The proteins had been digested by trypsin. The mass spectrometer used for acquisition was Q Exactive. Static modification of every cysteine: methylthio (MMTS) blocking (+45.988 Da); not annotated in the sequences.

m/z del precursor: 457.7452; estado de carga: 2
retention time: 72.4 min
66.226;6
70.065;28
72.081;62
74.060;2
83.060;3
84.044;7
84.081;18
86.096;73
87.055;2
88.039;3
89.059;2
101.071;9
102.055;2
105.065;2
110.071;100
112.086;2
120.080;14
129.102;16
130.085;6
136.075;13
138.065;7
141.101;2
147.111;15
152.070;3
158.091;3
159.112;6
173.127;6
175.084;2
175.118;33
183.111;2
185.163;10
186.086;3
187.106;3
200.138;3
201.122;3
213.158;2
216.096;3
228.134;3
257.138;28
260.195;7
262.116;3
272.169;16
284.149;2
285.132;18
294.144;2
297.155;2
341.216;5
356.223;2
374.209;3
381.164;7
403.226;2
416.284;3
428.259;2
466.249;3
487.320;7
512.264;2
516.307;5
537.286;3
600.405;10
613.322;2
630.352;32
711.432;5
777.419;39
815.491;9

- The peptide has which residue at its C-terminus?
  That is arginine (R).

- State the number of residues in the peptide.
  Number of residues: 7.

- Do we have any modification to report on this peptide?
  No, nothing to report.

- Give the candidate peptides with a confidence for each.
  HFNILDR (near certain, 99%)

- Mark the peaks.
    86.10 immonium L/I
  87.06 immonium N
  88.04 immonium D
  110.07 immonium H
  112.09 immonium R-NH3
  120.08 immonium F
  158.09 y(1)-NH3
  175.12 y(1)
  200.14 internal NI-CO
  228.13 internal NI
  257.14 a(2)
  262.12 internal FN
  285.13 b(2)
  341.22 internal NIL
  381.16 b(3)-H2O
  403.23 y(3)
  516.31 y(4)
  613.32 y(5)-NH3
  630.35 y(5)
  777.42 y(6)
Probable second peptide in the scan: VSQIAGVLK/2 at m/z 457.79, with y(1) 147.11, b(2) 187.11, y(2) 260.20, y(4) 416.28, y(5) 487.32, y(6) 600.41, y(8) 815.49